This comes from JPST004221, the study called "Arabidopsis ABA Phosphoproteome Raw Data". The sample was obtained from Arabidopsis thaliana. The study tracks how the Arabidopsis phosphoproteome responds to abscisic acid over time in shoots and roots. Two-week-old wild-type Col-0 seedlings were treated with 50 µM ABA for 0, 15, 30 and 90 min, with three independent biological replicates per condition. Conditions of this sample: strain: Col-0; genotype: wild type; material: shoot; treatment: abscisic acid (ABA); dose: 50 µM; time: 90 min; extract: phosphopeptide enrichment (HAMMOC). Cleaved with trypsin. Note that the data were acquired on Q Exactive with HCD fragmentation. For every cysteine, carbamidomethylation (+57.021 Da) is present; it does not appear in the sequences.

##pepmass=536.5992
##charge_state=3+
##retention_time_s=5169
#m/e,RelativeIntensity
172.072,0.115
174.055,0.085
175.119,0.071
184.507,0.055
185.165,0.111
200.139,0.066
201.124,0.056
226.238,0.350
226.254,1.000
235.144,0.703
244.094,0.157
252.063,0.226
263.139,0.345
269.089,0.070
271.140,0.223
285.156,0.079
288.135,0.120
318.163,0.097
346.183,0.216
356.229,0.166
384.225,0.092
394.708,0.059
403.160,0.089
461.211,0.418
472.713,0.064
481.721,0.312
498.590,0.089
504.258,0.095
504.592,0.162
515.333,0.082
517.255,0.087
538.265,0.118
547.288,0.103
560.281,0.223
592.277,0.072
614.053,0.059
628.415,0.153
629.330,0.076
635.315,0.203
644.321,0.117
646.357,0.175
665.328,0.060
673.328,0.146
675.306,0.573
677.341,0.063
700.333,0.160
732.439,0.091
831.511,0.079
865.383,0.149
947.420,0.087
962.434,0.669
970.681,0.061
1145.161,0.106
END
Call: VYVGNLPW[Trp->Kynurenin]DVDNGR - fairly high, 90%
Molecular formula: C71H106N20O23 | Intensity explained: 53% | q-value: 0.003 | Observed mass: 1606.776 Da
Peak assignments: a(2) 235.14, y(8) 962.43, y(6) 675.31, y(4) 461.21, b(2) 263.14, y(8)(2+) 481.72, y(5) 560.28, int. VGN 271.14, y(3) 346.18, b(6) 646.36, y(7) 865.38, y(12)(2+) 673.33, int. PW[Trp->Kynurenin] 288.14, y(9)(2+) 538.27, int. GN 172.07, int. VGNL 384.23, int. PW[Trp->Kynurenin]D 403.16, int. GNL 285.16, b(6)-NH3 629.33, y(1) 175.12, y(8)-H2O(2+) 472.71